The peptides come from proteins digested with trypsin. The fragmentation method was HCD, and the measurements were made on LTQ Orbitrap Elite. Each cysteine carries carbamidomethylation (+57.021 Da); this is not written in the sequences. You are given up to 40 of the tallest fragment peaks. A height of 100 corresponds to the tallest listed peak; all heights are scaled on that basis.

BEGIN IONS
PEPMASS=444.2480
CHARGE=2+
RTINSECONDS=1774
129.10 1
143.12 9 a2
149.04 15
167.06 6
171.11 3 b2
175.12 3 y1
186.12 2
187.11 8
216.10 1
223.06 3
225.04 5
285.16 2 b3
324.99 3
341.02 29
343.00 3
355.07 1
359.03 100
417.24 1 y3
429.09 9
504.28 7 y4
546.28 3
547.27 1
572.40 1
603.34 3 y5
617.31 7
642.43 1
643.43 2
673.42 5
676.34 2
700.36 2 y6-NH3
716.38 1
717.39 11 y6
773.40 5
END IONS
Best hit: GINVSLER
Match confidence: 0.99
Modifications: none
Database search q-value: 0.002
Order not fixed by the main ion series: G1-I2, L6-E7